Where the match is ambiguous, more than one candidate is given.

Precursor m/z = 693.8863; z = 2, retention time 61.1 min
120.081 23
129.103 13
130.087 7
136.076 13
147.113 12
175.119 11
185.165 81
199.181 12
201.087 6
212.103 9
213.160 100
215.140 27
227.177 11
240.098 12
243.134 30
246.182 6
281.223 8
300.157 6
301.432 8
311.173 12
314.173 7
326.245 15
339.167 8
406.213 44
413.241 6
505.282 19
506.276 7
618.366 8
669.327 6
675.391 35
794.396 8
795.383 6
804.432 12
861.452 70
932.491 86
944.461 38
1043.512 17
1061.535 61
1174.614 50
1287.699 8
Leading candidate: VLLEAGEGLVC[+57.0215]VK
How sure: 99%
Calculated monoisotopic mass: 1385.7588 Da
Share of listed intensity explained: 81%
Source protein: Dipeptidyl peptidase 3 (dpp3, Q6DI20)
Species: Danio rerio
Measured neutral mass: 1385.758 Da
Stretches of unproven order: none
What each peak is:
129.103	y1-H2O
130.087	y1-NH3
147.113	y1
185.165	a2
199.181	LL-CO internal
201.087	EA internal
213.160	b2
215.140	LE-CO internal
227.177	LL internal
243.134	LE internal
246.182	y2
300.157	EGL internal
314.173	LEA internal
326.245	b3
406.213	y3
505.282	y4
618.366	y5
675.391	y6
804.432	y7
861.452	y8
932.491	y9
1043.512	y10-H2O
1061.535	y10
1174.614	y11
1287.699	y12

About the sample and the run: The material is from Danio rerio. Sample details: material: gastrointestinal tract. Protease used: trypsin. The mass spectrometer used was Q Exactive HF, with HCD as the fragmentation method.